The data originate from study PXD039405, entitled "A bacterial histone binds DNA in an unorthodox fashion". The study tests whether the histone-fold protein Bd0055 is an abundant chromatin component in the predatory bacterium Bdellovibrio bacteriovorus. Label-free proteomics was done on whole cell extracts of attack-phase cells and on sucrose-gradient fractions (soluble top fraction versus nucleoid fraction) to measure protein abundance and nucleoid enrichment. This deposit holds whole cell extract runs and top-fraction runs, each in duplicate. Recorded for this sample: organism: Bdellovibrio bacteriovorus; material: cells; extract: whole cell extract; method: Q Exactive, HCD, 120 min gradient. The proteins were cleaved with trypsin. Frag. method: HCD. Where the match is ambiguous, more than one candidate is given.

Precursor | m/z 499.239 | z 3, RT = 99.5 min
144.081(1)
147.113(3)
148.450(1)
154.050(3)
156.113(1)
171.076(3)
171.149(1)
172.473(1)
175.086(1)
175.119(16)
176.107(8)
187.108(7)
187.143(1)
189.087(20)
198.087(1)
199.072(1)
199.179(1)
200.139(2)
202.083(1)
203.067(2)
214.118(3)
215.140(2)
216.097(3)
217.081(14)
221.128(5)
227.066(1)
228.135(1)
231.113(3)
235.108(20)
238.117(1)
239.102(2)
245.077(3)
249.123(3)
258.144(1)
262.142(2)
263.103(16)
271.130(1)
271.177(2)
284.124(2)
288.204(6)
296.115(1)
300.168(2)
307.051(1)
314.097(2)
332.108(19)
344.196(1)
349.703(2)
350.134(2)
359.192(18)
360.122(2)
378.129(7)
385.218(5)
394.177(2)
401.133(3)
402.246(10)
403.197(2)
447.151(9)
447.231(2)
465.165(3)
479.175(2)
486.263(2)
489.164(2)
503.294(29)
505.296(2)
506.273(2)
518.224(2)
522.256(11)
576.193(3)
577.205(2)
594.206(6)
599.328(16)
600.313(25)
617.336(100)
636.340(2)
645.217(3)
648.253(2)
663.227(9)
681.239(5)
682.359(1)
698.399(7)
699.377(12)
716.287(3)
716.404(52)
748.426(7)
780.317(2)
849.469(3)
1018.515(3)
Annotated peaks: [(175.119, "y1"), (187.108, "int(SV)"), (189.087, "a2"), (198.087, "int(NT-18)"), (199.072, "b2-18"), (200.139, "int(NL-28)"), (203.067, "int(DS)"), (214.118, "int(VN)"), (216.097, "int(NT)"), (217.081, "b2"), (227.066, "int(ED-18)"), (228.135, "int(NL)"), (235.108, "int(DF-28)"), (245.077, "int(ED)"), (263.103, "int(DF)"), (271.177, "y2-17"), (288.204, "y2"), (300.168, "y5-18(2+)"), (314.097, "b3-18"), (332.108, "b3"), (349.703, "y6-18(2+)"), (350.134, "int(FDS)"), (378.129, "int(DFD)"), (385.218, "y3-17"), (402.246, "y3"), (465.165, "int(DFDS)"), (479.175, "b4"), (486.263, "y4-17"), (503.294, "y4"), (576.193, "b5-18"), (594.206, "b5"), (599.328, "y5-18"), (600.313, "y5-17"), (617.336, "y5"), (663.227, "b6-18"), (681.239, "b6"), (698.399, "y6-18"), (699.377, "y6-17"), (716.404, "y6"), (780.317, "b7")]
Suggested sequence: SEDFDSVVNTNLR
Confidence: 0.99
Modifications: none; Chemical formula: C62H98N18O25; Monoisotopic mass: 1494.6951 Da; Explained intensity: 77%; Backbone bonds with an ion: 11 of 12; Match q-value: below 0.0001; Protein's organism: Bdellovibrio bacteriovorus; Neutral mass: 1494.695 Da